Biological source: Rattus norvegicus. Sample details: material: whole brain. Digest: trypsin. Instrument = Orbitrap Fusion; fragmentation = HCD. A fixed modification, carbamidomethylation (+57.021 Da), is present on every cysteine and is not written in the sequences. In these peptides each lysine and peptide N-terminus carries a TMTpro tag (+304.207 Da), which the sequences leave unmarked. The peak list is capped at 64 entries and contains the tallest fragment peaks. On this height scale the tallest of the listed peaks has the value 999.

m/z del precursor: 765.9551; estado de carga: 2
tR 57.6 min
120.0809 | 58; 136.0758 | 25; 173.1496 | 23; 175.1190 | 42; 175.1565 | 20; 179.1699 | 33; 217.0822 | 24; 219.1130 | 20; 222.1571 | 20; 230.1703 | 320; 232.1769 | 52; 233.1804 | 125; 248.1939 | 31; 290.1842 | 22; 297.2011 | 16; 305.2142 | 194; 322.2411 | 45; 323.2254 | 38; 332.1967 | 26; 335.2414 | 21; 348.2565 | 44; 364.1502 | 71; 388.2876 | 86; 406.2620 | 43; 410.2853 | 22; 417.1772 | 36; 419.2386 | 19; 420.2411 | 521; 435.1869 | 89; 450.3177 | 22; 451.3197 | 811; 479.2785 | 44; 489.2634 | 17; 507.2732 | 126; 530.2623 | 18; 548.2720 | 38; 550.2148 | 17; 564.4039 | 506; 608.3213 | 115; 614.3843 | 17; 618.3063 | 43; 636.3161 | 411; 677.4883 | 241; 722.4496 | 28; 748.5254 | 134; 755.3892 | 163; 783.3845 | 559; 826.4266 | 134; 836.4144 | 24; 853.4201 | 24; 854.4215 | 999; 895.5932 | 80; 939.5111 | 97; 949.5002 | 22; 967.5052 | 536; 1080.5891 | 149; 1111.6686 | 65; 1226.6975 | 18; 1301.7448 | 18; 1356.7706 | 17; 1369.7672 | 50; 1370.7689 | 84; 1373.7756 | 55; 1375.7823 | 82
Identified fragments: 120.0809 = immonium F, 217.0822 = int(SE), 219.1130 = int(FA), 305.2142 = cleaved tag, 332.1967 = int(FAI), 364.1502 = int(SEF), 420.2411 = b1, 435.1869 = int(SEFA), 451.3197 = y1, 479.2785 = a2, 489.2634 = b2-H2O, 507.2732 = b2, 564.4039 = y2, 608.3213 = a3, 618.3063 = b3-H2O, 636.3161 = b3, 677.4883 = y3, 748.5254 = y4, 755.3892 = a4, 783.3845 = b4, 826.4266 = a5, 836.4144 = b5-H2O, 854.4215 = b5, 895.5932 = y5, 939.5111 = a6, 949.5002 = b6-H2O, 967.5052 = b6, 1080.5891 = b7, 1111.6686 = y7
Best match: DSEFAIIK (confident, 99%)
Chemical formula: C58[13C]14H117N11[15N]4O20
Monoisotopic mass: 1529.8950 Da
Intensity explained: 80%
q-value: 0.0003
Protein match: RB1-inducible coiled-coil protein 1 (Rb1cc1, D3ZHK4)
Residues: 909-916
Organism: Rattus norvegicus
Observed mass: 1529.896 Da